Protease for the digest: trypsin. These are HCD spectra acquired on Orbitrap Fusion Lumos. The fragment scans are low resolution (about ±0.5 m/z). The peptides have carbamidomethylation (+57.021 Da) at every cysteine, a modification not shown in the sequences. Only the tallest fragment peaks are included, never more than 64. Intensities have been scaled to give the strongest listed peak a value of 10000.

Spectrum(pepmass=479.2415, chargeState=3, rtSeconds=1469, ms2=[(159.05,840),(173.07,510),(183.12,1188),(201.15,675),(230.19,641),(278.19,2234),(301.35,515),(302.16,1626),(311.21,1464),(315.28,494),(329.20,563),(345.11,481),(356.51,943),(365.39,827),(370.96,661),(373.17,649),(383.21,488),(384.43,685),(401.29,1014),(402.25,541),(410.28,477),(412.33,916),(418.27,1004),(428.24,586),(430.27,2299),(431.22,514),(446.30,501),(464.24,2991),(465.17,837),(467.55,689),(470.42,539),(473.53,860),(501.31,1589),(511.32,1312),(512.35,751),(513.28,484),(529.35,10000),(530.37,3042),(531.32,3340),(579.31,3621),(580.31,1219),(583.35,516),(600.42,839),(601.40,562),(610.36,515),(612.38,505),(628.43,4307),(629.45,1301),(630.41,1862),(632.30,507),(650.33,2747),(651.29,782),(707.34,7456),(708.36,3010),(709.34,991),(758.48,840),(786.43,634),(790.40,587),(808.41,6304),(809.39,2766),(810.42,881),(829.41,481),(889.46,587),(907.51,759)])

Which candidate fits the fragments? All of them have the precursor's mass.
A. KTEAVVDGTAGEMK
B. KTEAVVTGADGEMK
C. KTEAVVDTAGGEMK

B
b and y ions matched: 9 for A, 13 for B and 9 for C.

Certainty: very high, 99%
Annotation: 529.35 is b5 | 707.34 is y7 | 808.41 is y8 | 628.43 is b6 | 579.31 is y5 | 530.37 is b5 iso1 | 708.36 is y7 iso1 | 464.24 is y4 | 809.39 is y8 iso1 | 650.33 is y6 | 430.27 is b4 | 278.19 is y2 | 501.31 is a5 | 511.32 is b5-H2O | 629.45 is b6 iso1 | 580.31 is y5 iso1 | 412.33 is b4-H2O | 473.53 is precursor-H2O+++ | 600.42 is a6 | 465.17 is y4 iso1 | 365.39 is b7++ | 651.29 is y6 iso1 | 907.51 is y9 | 230.19 is b2 | 786.43 is b8 | 790.40 is y8-H2O | 889.46 is y9-H2O | 610.36 is b6-H2O | 431.22 is b4 iso1 | 632.30 is y6-H2O